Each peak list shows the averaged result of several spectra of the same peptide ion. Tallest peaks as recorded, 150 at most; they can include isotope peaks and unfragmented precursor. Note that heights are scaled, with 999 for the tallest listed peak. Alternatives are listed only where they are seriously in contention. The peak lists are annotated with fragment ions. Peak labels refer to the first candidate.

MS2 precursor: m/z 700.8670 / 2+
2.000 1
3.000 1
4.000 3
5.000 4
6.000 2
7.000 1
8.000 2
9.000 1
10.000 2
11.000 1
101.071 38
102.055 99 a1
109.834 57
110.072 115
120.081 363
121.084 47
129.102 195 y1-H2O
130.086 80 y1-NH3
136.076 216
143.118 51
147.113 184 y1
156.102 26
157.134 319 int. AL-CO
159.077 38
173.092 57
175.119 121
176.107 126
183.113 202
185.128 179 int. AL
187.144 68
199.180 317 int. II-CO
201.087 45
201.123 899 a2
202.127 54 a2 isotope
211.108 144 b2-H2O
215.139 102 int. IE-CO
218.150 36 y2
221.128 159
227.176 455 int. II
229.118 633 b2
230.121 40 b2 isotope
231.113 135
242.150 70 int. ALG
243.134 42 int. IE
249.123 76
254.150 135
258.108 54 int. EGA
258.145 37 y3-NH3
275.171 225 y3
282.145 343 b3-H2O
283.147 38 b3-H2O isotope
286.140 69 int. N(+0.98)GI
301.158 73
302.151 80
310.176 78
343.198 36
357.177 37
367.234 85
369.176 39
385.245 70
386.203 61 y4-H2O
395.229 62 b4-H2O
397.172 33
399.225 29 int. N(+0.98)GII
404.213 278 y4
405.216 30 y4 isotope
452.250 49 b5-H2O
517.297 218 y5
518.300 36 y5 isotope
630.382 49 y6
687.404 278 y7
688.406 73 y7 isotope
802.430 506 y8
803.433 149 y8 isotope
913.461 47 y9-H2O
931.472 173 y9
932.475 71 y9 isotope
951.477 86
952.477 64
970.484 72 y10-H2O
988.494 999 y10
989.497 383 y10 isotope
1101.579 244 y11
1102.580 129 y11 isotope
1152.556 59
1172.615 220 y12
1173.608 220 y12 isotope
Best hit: EVALGEN(+0.98)GIIEGAK (secure)
Molecular formula: C60H101N15O23; Matched intensity: 76%; Protein: 2-hydroxy-3-oxopropionate reductase (garR, P0ABQ2); Location: 72-85; Protein's organism: Escherichia coli; Order not shown by the fragments: E1-V2

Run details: Sample origin: Escherichia coli. Ion dissociation was performed by HCD.